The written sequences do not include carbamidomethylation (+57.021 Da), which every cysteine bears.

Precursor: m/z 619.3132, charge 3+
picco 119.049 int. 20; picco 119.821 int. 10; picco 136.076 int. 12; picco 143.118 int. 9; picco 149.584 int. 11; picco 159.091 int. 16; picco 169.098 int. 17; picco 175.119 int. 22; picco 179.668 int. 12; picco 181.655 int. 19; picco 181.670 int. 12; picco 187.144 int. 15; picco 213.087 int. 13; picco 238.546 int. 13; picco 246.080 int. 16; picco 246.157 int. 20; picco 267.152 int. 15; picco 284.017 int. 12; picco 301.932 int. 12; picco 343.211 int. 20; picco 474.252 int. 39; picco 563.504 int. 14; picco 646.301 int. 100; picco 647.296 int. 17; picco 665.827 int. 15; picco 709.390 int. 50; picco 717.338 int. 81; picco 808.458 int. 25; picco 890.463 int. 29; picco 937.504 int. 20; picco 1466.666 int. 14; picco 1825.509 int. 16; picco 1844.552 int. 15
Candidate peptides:
1) APIGLGEAVETTAGDMPAR: firm, 99%
Formula: C78H130N22O28S
Calculated monoisotopic mass: 1854.9146 Da
Precursor error: +1.7 ppm
Explained intensity: 54%
Bond coverage: 10 of 18
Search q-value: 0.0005
Source protein: Uncharacterized protein Rv1899c (Rv1899c, P9WK29)
Residues: 241-259
Species: Mycobacterium tuberculosis
Peak assignments:
- b2, 169.098
- y1, 175.119
- y2, 246.157
- y3, 343.211
- y4, 474.252
- y6, 646.301
- b8, 709.390
- y7, 717.338
- b9, 808.458
- b10, 937.504

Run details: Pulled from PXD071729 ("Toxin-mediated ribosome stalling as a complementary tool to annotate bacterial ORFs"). The sample derives from Mycobacterium tuberculosis H37Rv. Enzyme: trypsin. For these measurements the instrument was Orbitrap Eclipse.